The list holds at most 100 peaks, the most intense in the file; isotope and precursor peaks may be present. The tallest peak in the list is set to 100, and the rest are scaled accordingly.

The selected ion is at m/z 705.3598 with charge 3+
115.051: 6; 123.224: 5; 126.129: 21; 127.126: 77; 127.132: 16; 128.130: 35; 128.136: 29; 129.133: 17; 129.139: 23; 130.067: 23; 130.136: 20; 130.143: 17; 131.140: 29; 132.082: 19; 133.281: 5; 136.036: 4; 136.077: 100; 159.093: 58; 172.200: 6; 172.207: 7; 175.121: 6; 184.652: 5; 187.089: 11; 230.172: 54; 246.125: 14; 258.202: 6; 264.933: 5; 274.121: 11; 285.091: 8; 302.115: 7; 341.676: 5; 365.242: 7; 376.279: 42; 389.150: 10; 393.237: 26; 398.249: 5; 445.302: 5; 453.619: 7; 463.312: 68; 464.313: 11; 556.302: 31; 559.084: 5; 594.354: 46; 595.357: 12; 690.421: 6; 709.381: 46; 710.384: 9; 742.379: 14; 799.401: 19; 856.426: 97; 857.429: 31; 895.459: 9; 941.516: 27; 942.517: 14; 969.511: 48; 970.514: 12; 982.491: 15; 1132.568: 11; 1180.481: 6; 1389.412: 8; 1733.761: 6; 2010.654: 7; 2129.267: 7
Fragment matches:
376.279: y1 +K[TMT6plex]
463.312: y2 +S
594.354: y3 +M
709.381: y4 +D
895.459: y5 +W
982.491: y6 +S
393.237: b1 +[TMT6plex]-Y
556.302: b2 +Y
742.379: b3 +W
799.401: b4 +G
856.426: b5 +G
969.511: b6 +L
1132.568: b7 +Y
445.302: y2-H2O
365.242: a1
941.516: a6
115.051: int GG
246.125: int SW-CO
274.121: int SW
302.115: int WD
389.150: int SWD
136.077: immonium Y
159.093: immonium W
230.172: whole tag
126.129: reporter
127.126: reporter
127.132: reporter
128.130: reporter
128.136: reporter
129.133: reporter
129.139: reporter
130.136: reporter
130.143: reporter
131.140: reporter
464.313: y2 iso1
595.357: y3 iso1
710.384: y4 iso1
857.429: b5 iso1
942.517: a6 iso1
970.514: b6 iso1
Putative peptide: [TMT6plex]-YYWGGLYSWDMSK[TMT6plex]
Confidence in the match: 99%
Chemical formula: C96[13C]8H142N18[15N]2O25S
Monoisotopic mass: 2113.0385 Da
Precursor error: +9.0 ppm
Matched intensity: 87%
Backbone bonds with an ion: 12 of 12
Precursor neutral mass: 2113.058 Da
Order taken from the database: none

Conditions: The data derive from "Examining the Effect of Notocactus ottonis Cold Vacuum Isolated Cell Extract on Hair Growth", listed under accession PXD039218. Sample details: organism: Mus musculus; material: skin; treatment: vehicle (propylene glycol, ethanol, water); time: 1 week; fraction: 4. The digestion used trypsin. The fragmentation method was HCD, and the measurements were made on Q Exactive.